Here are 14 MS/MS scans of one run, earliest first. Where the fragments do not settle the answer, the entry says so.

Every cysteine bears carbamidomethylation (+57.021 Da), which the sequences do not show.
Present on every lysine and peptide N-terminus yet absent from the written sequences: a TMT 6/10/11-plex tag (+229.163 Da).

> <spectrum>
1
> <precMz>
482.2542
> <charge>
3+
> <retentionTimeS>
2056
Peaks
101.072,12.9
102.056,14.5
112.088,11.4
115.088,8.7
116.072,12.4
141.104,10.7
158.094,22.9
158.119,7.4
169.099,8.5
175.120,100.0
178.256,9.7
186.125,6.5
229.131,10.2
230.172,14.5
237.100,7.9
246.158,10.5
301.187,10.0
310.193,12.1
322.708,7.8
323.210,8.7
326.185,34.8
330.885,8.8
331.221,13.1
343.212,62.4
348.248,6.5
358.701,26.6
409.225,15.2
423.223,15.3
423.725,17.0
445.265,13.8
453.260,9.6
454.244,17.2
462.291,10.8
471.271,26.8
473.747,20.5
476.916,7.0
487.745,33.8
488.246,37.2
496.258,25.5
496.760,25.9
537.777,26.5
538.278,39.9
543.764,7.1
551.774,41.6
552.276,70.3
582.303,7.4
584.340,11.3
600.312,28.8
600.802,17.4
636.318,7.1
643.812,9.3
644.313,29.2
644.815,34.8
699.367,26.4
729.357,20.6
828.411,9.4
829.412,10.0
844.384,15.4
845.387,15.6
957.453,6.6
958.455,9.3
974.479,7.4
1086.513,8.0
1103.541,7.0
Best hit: TNRDEEQPAR 99%
Modifications: only the fixed ones; Formula: C55[13C]4H98N19[15N]O22; Calculated mass: 1443.7269 Da; Matched intensity: 60%; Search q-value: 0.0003
Peak labels: {"y1": 175.120, "y2": 246.158, "y3": 343.212, "y4": 471.271, "y5": 600.312, "y6": 729.357, "y7": 844.384, "b1": 331.221, "b2": 445.265, "b3^2": 301.187, "b4^2": 358.701, "b5^2": 423.223, "b6": 974.479, "b6^2": 487.745, "b7^2": 551.774, "y1-NH3": 158.094, "y2-NH3": 229.131, "y3-NH3": 326.185, "y4-H2O": 453.260, "y4-NH3": 454.244, "y5-H2O": 582.303, "b3-NH3": 584.340, "b4-NH3": 699.367, "b5-NH3": 828.411, "b6-NH3": 957.453, "int(PA-CO)": 141.104, "int(PA)": 169.099, "Imm-Q": 101.072, "Imm-E": 102.056, "Imm-R-NH3": 112.088, "whole tag": 230.172, "b6^2 iso1": 488.246, "b5-NH3 iso1": 829.412, "y7 iso1": 845.387}

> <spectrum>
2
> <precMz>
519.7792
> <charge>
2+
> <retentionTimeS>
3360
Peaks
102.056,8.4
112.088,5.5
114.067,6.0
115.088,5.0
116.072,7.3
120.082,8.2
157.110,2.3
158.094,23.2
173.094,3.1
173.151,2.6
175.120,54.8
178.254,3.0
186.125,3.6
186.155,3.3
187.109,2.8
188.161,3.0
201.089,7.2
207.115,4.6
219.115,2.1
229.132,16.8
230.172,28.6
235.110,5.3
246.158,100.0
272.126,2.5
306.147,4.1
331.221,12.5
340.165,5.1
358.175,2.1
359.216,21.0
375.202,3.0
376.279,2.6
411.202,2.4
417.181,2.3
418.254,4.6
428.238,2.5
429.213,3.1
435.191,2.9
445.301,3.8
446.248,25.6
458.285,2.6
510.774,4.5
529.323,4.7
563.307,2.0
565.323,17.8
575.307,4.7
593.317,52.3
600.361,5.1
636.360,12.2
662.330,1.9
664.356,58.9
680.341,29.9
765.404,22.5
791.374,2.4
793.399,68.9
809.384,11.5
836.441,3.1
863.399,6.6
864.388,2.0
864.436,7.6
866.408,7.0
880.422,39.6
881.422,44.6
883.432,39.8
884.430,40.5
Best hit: ESFAEAR 99%
Modifications: only the fixed ones; Formula: C42[13C]4H72N11[15N]O15; Calculated mass: 1037.5345 Da; Matched intensity: 71%; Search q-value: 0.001; Cleavage: one end was not made by the enzyme
Peak labels: {"y1": 175.120, "y2": 246.158, "y3": 375.202, "y6": 680.341, "b1": 359.216, "b2": 446.248, "b3": 593.317, "b4": 664.356, "b5": 793.399, "b6": 864.436, "y1-H2O": 157.110, "y1-NH3": 158.094, "y2-NH3": 229.132, "y3-NH3": 358.175, "y4-NH3": 429.213, "y6-H2O": 662.330, "b2-H2O": 428.238, "b3-H2O": 575.307, "a1": 331.221, "a2": 418.254, "a3": 565.323, "a4": 636.360, "a5": 765.404, "a6": 836.441, "p-H2O^2": 510.774, "int(AE-CO)": 173.094, "int(AE)": 201.089, "int(SF-CO)": 207.115, "int(FA)": 219.115, "int(SF)": 235.110, "int(AEA)": 272.126, "int(SFA)": 306.147, "int(SFAE)": 435.191, "Imm-E": 102.056, "Imm-R-NH3": 112.088, "Imm-F": 120.082, "whole tag": 230.172}

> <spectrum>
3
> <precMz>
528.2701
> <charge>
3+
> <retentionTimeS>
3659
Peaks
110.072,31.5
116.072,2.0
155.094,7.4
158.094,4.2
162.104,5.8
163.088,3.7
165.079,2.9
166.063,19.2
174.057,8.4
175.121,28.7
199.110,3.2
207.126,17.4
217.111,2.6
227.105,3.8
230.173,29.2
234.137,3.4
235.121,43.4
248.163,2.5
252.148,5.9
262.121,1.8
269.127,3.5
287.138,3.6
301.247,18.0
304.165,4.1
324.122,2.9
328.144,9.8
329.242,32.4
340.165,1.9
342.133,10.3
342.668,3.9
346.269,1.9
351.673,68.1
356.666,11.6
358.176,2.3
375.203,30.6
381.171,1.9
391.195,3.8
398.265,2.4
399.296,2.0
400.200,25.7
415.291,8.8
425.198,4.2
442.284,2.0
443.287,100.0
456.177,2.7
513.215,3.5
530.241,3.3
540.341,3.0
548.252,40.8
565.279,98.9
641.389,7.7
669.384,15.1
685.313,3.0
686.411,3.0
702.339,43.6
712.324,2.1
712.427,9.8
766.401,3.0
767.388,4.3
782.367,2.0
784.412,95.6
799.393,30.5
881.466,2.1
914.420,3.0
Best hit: VNPEDPHW[Trp->Kynurenin]AER 90%
Modifications: oxidation to kynurenine on W8; Formula: C66[13C]4H104N19[15N]O22; Calculated mass: 1581.7739 Da; Matched intensity: 88%; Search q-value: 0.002
Peak labels: {"y1": 175.121, "y2": 304.165, "y3": 375.203, "y4": 565.279, "y5": 702.339, "y5^2": 351.673, "y6": 799.393, "y6^2": 400.200, "y7": 914.420, "b1": 329.242, "b2": 443.287, "b3": 540.341, "b4": 669.384, "b5": 784.412, "b6": 881.466, "y1-NH3": 158.094, "y2-NH3": 287.138, "y3-NH3": 358.176, "y4-NH3": 548.252, "y5-NH3": 685.313, "y5-H2O^2": 342.668, "y6-NH3": 782.367, "y6-H2O^2": 391.195, "b5-H2O": 766.401, "b5-NH3": 767.388, "a1": 301.247, "a2": 415.291, "a4": 641.389, "int(PE-CO)": 199.110, "int(PH-CO)": 207.126, "int(PE)": 227.105, "int(PH)": 235.121, "int(W[Trp->Kynurenin]A)": 262.121, "int(PED-H2O)": 324.122, "int(HW[Trp->Kynurenin])": 328.144, "int(PED)": 342.133, "int(PHW[Trp->Kynurenin])": 425.198, "int(NPED)": 456.177, "Imm-H": 110.072, "whole tag": 230.173}

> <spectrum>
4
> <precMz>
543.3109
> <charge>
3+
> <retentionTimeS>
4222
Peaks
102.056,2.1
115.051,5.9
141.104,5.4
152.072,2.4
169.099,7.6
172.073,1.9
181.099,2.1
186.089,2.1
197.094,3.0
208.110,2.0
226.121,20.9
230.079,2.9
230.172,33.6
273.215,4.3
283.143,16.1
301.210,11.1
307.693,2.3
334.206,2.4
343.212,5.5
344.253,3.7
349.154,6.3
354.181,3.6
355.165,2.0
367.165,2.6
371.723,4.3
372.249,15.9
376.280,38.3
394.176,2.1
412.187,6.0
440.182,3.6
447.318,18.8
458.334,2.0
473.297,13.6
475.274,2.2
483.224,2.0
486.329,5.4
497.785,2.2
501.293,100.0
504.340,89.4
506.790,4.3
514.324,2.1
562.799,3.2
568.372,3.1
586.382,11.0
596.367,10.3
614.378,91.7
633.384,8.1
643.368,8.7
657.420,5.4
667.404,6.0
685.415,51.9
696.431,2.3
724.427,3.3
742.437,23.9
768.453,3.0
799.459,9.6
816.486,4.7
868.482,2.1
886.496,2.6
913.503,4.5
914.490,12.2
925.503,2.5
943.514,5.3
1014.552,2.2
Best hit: AAELAGGN[Ammonia-loss]VEGAK 45%
Peak labels: {"y1": 376.280, "y2": 447.318, "y3": 504.340, "y4": 633.384, "y7": 886.496, "y8": 943.514, "y9": 1014.552, "b1": 301.210, "b2": 372.249, "b3": 501.293, "b4": 614.378, "b5": 685.415, "b6": 742.437, "b7": 799.459, "y3-H2O": 486.329, "y7-H2O": 868.482, "y8-H2O": 925.503, "b4-H2O": 596.367, "b5-H2O": 667.404, "b6-H2O": 724.427, "a1": 273.215, "a2": 344.253, "a3": 473.297, "a4": 586.382, "a5": 657.420, "int(GG)": 115.051, "int(N[Ammonia-loss]V-CO)": 169.099, "int(AGG)": 186.089, "int(N[Ammonia-loss]V)": 197.094, "Imm-E": 102.056, "whole tag": 230.172}

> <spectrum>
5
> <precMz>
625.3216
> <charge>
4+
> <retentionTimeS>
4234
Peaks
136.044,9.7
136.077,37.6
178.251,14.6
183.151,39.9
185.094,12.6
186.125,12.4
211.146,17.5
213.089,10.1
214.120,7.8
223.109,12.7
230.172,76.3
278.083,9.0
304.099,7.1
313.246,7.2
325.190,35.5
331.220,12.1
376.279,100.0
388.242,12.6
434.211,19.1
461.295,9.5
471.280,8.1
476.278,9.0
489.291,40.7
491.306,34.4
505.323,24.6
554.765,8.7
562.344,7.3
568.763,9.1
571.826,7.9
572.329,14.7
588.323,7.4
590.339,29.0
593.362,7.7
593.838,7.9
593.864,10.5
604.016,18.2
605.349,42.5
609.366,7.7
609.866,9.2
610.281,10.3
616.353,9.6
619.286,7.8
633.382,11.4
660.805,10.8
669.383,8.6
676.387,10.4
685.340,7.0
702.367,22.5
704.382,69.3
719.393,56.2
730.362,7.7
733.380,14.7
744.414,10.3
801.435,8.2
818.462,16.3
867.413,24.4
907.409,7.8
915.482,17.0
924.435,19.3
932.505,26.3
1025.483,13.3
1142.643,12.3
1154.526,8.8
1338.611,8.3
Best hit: TGTTNM[Dioxidation]GTETTPINVNNDK 90%
Modifications: dioxidation on M6; Formula: C96[13C]8H174N26[15N]2O40S; Calculated mass: 2497.2372 Da; Matched intensity: 71%; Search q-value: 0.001
Peak labels: {"y1": 376.279, "y2": 491.306, "y3": 605.349, "y4": 719.393, "y5": 818.462, "y6": 932.505, "y8": 1142.643, "y8^2": 571.826, "b1": 331.220, "b2": 388.242, "b3": 489.291, "b4": 590.339, "b5": 704.382, "b6": 867.413, "b7": 924.435, "b8": 1025.483, "b9": 1154.526, "y3-NH3": 588.323, "y4-NH3": 702.367, "y5-NH3": 801.435, "y6-NH3": 915.482, "b3-H2O": 471.280, "b4-H2O": 572.329, "b7-NH3": 907.409, "b11-H2O": 1338.611, "a3": 461.295, "a4": 562.344, "a5": 676.387, "int(PI-CO)": 183.151, "int(NV-CO)": 186.125, "int(PI)": 211.146, "int(NV)": 214.120, "int(NM[Dioxidation])": 278.083, "int(PIN)": 325.190, "whole tag": 230.172}

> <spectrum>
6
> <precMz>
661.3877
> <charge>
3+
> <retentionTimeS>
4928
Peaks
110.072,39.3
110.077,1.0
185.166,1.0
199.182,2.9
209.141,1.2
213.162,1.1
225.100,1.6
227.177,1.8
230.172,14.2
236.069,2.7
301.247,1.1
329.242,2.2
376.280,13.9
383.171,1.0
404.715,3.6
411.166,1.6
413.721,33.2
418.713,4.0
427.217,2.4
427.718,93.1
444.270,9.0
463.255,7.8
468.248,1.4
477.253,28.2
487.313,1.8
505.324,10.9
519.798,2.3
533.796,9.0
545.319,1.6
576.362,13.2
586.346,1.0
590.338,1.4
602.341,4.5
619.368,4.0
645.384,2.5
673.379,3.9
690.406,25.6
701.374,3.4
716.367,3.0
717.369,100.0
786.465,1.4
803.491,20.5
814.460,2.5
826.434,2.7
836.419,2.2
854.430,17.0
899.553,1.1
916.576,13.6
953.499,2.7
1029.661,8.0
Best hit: VDTGDHVIIINAEK 99%
Modifications: only the fixed ones; Formula: C82[13C]8H150N20[15N]2O27; Calculated mass: 1981.1250 Da; Matched intensity: 86%; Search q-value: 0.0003; Cleavage: one end was not made by the enzyme
Peak labels: {"y1": 376.280, "y2": 505.324, "y3": 576.362, "y4": 690.406, "y5": 803.491, "y6": 916.576, "y7": 1029.661, "b1": 329.242, "b2": 444.270, "b3": 545.319, "b4": 602.341, "b5": 717.369, "b6": 854.430, "b6^2": 427.718, "b7": 953.499, "b7^2": 477.253, "b8^2": 533.796, "b9^2": 590.338, "y2-H2O": 487.313, "y4-NH3": 673.379, "y5-NH3": 786.465, "y6-NH3": 899.553, "b6-H2O": 836.419, "b6-H2O^2": 418.713, "b7-H2O^2": 468.248, "a1": 301.247, "a6": 826.434, "int(VI-CO)": 185.166, "int(II-CO)": 199.182, "int(VI)": 213.162, "int(II)": 227.177, "int(TGDH)": 411.166, "Imm-H": 110.072, "whole tag": 230.172}

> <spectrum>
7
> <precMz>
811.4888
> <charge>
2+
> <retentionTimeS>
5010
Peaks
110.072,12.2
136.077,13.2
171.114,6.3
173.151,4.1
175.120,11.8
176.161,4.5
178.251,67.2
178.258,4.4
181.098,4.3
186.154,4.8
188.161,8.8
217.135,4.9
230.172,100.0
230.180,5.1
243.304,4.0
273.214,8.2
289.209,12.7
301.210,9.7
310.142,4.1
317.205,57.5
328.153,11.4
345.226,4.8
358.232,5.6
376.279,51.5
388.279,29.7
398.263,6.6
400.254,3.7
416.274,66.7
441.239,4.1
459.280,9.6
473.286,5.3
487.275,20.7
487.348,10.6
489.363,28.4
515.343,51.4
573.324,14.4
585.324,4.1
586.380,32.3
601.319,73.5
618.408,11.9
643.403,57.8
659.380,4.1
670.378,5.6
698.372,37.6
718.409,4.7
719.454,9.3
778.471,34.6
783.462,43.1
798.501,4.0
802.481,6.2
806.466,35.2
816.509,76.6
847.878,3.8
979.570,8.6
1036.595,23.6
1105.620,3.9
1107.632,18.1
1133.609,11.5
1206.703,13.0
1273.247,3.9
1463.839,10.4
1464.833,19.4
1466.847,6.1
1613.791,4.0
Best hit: SVVAGYPTEIK 99%
Modifications: only the fixed ones; Formula: C69[13C]8H126N14[15N]2O21; Calculated mass: 1620.9493 Da; Matched intensity: 65%; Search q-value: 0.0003; Cleavage: one end was not made by the enzyme
Peak labels: {"y1": 376.279, "y2": 489.363, "y3": 618.408, "y4": 719.454, "y5": 816.509, "y6": 979.570, "y7": 1036.595, "y8": 1107.632, "y9": 1206.703, "b1": 317.205, "b2": 416.274, "b3": 515.343, "b4": 586.380, "b5": 643.403, "b6": 806.466, "b9": 1133.609, "y5-H2O": 798.501, "b2-H2O": 398.263, "a1": 289.209, "a2": 388.279, "a3": 487.348, "a6": 778.471, "a9": 1105.620, "p-H2O^2": 802.481, "int(VA)": 171.114, "int(PTE-H2O)": 310.142, "int(PTE)": 328.153, "int(PTEI)": 441.239, "Imm-Y": 136.077, "whole tag": 230.172}

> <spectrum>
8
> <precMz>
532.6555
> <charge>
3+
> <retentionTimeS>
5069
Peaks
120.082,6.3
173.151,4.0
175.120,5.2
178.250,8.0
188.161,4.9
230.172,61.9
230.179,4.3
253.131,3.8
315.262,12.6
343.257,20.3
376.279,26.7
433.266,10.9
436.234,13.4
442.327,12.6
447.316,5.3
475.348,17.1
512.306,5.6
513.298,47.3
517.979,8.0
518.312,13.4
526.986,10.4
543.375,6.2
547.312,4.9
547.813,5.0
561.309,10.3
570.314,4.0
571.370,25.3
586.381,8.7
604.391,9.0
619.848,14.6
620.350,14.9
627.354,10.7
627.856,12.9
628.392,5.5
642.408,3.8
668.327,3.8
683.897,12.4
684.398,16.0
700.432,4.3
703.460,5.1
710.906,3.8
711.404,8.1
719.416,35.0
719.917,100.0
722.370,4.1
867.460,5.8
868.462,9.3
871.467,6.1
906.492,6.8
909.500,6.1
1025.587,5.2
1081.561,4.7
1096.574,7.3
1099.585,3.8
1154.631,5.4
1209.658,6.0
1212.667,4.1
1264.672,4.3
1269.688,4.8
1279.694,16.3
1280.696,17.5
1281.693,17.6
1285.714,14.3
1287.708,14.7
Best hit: unidentified

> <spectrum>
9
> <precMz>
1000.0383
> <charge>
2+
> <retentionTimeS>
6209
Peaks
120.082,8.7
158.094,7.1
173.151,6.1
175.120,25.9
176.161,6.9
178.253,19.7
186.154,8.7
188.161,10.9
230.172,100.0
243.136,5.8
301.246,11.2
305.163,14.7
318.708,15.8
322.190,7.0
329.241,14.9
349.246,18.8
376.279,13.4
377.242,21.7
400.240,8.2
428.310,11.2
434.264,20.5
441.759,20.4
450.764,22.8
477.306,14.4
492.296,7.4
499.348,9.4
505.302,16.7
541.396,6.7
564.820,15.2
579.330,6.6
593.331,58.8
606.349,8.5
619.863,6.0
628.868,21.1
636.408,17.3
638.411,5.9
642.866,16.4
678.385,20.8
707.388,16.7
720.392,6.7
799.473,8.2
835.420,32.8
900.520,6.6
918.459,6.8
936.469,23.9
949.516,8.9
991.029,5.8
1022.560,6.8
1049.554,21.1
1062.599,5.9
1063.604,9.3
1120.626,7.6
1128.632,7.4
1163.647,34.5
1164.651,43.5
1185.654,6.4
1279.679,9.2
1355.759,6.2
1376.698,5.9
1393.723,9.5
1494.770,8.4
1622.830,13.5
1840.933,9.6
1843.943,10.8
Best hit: FGATNDTIIEQSGIFR picked at isotope +1 99%
Modifications: only the fixed ones; Formula: C86[13C]4H141N22[15N]O28; Calculated mass: 1997.0421 Da; Matched intensity: 51%; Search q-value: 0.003
Peak labels: {"y1": 175.120, "y2": 322.190, "y4": 492.296, "y5": 579.330, "y6": 707.388, "y8": 949.516, "y9": 1062.599, "y10": 1163.647, "b1": 377.242, "b2": 434.264, "b3": 505.302, "b4": 606.349, "b5": 720.392, "b6": 835.420, "b7": 936.469, "b8": 1049.554, "y1-NH3": 158.094, "y2-NH3": 305.163, "b7-H2O": 918.459, "a1": 349.246, "a3": 477.306, "p-NH3^2": 991.029, "Imm-F": 120.082, "whole tag": 230.172, "y9 iso1": 1063.604, "y10 iso1": 1164.651}

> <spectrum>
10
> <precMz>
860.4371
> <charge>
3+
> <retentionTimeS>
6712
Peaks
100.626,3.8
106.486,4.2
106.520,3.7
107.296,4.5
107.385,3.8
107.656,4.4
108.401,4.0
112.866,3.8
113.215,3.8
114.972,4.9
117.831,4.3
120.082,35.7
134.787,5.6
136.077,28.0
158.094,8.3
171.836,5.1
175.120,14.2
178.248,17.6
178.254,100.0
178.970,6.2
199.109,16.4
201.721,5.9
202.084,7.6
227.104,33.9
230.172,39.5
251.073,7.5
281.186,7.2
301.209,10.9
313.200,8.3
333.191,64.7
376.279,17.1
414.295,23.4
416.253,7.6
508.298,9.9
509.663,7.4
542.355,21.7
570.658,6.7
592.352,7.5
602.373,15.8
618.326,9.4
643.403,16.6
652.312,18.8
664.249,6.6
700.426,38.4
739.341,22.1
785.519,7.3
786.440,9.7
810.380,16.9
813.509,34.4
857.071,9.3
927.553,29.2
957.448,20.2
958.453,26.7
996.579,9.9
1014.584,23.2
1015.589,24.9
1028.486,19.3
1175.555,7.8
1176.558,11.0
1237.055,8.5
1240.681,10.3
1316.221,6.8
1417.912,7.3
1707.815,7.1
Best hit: AIQTGLNSPEYFAFASGFDGTR picked at isotope +1 99%
Modifications: only the fixed ones; Formula: C114[13C]4H173N28[15N]O36; Calculated mass: 2577.2703 Da; Matched intensity: 65%; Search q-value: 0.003
Peak labels: {"y1": 175.120, "y3": 333.191, "y6": 652.312, "y7": 739.341, "y8": 810.380, "y9": 957.448, "y10": 1028.486, "y11": 1175.555, "b1": 301.209, "b2": 414.295, "b3": 542.355, "b4": 643.403, "b5": 700.426, "b6": 813.509, "b7": 927.553, "b8": 1014.584, "b10": 1240.681, "y1-NH3": 158.094, "b8-H2O": 996.579, "a6": 785.519, "int(PE-CO)": 199.109, "int(NS)": 202.084, "int(PE)": 227.104, "Imm-F": 120.082, "Imm-Y": 136.077, "whole tag": 230.172, "y9 iso1": 958.453, "b8 iso1": 1015.589, "y11 iso1": 1176.558}

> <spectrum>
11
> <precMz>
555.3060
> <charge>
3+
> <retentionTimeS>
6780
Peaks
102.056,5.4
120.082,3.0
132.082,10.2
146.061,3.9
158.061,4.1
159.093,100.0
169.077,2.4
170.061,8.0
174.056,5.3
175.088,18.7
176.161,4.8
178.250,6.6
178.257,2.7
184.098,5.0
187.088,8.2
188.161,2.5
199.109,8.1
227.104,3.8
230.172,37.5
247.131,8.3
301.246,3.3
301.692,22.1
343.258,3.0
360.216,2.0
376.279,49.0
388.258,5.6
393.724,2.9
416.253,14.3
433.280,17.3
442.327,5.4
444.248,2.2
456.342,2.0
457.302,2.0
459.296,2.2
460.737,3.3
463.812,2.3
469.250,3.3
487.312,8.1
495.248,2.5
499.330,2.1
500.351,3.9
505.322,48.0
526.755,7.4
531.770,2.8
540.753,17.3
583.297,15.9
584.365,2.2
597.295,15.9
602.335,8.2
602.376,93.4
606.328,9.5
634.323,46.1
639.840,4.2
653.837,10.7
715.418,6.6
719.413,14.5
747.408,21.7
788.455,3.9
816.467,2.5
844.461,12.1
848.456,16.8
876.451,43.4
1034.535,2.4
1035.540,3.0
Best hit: WW[Dioxidation]LEWPEK 90%
Modifications: dioxidation on W2; Formula: C76[13C]8H116N14[15N]2O19; Calculated mass: 1662.8812 Da; Matched intensity: 68%; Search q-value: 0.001
Peak labels: {"y1": 376.279, "y2": 505.322, "y3": 602.376, "y3^2": 301.692, "y4": 788.455, "b1": 416.253, "b2": 634.323, "b3": 747.408, "b4": 876.451, "y2-H2O": 487.312, "y3-H2O": 584.365, "a1": 388.258, "a2": 606.328, "a3": 719.413, "a4": 848.456, "int(PE-CO)": 199.109, "int(PE)": 227.104, "Imm-E": 102.056, "Imm-W": 159.093, "whole tag": 230.172}

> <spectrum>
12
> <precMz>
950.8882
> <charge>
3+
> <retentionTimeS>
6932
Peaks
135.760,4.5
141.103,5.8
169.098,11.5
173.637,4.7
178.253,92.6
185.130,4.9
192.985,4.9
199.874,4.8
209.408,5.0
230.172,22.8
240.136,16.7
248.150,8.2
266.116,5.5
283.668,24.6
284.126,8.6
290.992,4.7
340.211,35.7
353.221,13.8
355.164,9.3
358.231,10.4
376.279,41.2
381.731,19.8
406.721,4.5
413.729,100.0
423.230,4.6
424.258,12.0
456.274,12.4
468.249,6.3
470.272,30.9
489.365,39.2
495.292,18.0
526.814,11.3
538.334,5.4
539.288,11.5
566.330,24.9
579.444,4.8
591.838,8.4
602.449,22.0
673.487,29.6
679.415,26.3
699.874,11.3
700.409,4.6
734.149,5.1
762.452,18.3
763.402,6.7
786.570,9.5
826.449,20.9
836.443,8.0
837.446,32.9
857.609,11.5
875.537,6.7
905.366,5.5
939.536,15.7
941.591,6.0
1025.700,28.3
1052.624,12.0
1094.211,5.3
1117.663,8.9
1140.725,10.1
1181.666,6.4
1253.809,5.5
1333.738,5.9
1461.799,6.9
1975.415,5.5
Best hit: GAHALM[Oxidation]IIETDQAIDPAALALIK picked at isotope +1 99%
Modifications: oxidation on M6; Formula: C122[13C]8H219N29[15N]2O37S; Calculated mass: 2848.6138 Da; Matched intensity: 71%; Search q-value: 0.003
Peak labels: {"y1": 376.279, "y2": 489.365, "y3": 602.449, "y4": 673.487, "y5": 786.570, "y6": 857.609, "y8": 1025.700, "y9": 1140.725, "y10": 1253.809, "b2": 358.231, "b3": 495.292, "b3^2": 248.150, "b4": 566.330, "b4^2": 283.668, "b5": 679.415, "b5^2": 340.211, "b6": 826.449, "b6^2": 413.729, "b7": 939.536, "b7^2": 470.272, "b8": 1052.624, "b8^2": 526.814, "b9": 1181.666, "b12^2": 763.402, "b6-CH4SO": 762.452, "b7-CH4SO": 875.537, "b9-CH4SO": 1117.663, "b11-CH4SO": 1333.738, "b12-CH4SO": 1461.799, "a4": 538.334, "int(PA-CO)": 141.103, "int(PA)": 169.098, "int(AL)": 185.130, "int(PAA)": 240.136, "int(DPA)": 284.126, "int(PAAL)": 353.221, "int(DPAA)": 355.164, "int(PAALA)": 424.258, "whole tag": 230.172}

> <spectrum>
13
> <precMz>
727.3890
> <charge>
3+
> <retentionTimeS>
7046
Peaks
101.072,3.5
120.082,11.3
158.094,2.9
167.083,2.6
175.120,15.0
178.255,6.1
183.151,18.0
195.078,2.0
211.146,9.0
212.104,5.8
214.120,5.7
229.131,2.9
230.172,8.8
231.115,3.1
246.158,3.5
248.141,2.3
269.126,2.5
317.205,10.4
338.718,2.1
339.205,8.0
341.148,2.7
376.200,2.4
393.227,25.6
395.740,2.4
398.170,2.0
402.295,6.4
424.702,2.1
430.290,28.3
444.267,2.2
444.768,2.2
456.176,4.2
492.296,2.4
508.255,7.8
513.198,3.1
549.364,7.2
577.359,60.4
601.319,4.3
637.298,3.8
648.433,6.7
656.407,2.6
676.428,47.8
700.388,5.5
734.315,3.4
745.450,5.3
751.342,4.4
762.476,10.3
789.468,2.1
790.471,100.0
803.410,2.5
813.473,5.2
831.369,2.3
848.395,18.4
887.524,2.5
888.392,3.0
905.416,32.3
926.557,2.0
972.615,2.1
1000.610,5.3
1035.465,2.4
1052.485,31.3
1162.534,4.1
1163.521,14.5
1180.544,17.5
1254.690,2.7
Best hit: SIFVNPLQFGPNEDFAR 99%
Modifications: only the fixed ones; Formula: C98[13C]4H151N24[15N]O28; Calculated mass: 2179.1265 Da; Matched intensity: 90%; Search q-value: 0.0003; Cleavage: one end was not made by the enzyme
Peak labels: {"y1": 175.120, "y2": 246.158, "y3": 393.227, "y4": 508.255, "y5": 637.298, "y6": 751.342, "y7": 848.395, "y7^2": 424.702, "y8": 905.416, "y9": 1052.485, "y10": 1180.544, "b1": 317.205, "b2": 430.290, "b3": 577.359, "b4": 676.428, "b5": 790.471, "b6": 887.524, "b7": 1000.610, "y1-NH3": 158.094, "y2-NH3": 229.131, "y3-NH3": 376.200, "y6-NH3": 734.315, "y7-NH3": 831.369, "y8-NH3": 888.392, "y9-NH3": 1035.465, "y10-H2O": 1162.534, "y10-NH3": 1163.521, "a2": 402.295, "a3": 549.364, "a4": 648.433, "a5": 762.476, "a7": 972.615, "int(PL-CO)": 183.151, "int(PL)": 211.146, "int(NP)": 212.104, "int(VN)": 214.120, "int(GPN)": 269.126, "int(PLQ)": 339.205, "int(PNE)": 341.148, "int(GPNE)": 398.170, "int(PNED)": 456.176, "Imm-Q": 101.072, "Imm-F": 120.082, "whole tag": 230.172}

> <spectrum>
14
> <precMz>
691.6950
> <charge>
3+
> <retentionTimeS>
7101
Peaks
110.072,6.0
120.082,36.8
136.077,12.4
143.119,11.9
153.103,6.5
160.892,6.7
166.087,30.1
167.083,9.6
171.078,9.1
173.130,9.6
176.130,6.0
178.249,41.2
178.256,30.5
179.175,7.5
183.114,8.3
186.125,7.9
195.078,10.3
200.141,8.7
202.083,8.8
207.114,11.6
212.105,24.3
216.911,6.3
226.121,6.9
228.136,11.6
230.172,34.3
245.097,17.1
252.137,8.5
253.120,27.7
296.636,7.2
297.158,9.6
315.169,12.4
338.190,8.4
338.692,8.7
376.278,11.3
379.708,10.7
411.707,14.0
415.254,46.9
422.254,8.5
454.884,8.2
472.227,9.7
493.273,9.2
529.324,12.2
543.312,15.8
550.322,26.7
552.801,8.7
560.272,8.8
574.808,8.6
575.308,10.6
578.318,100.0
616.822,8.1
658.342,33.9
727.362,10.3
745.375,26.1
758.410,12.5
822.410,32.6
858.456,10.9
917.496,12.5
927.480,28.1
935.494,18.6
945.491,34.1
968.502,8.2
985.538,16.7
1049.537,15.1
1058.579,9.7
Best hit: ANYPM[Oxidation]INVTSGLSNISF 85%
Modifications: oxidation on M5; Formula: C89[13C]4H146N21[15N]O29S; Calculated mass: 2072.0451 Da; Matched intensity: 45%; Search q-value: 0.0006; Cleavage: one end was not made by the enzyme
Peak labels: {"y1": 166.087, "y2": 253.120, "b2": 415.254, "b3": 578.318, "b5": 822.410, "b6": 935.494, "b7": 1049.537, "b4-NH3": 658.342, "b5-CH4SO": 758.410, "b7-CH4SO": 985.538, "a3": 550.322, "int(NVT-H2O)": 297.158, "int(NVT)": 315.169, "int(PM[Oxidation]IN)": 472.227, "Imm-F": 120.082, "Imm-Y": 136.077, "whole tag": 230.172}

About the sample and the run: The biological source of the sample is Desulfitobacterium hafniense DCB-2. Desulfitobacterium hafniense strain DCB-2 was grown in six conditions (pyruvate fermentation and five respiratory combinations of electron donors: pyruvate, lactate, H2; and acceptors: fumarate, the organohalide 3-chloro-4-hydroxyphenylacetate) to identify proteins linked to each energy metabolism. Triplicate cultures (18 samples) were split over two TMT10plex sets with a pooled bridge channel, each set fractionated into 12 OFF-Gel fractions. Cleavage enzyme: trypsin. Instrument: Orbitrap Fusion Lumos (fragmentation by HCD).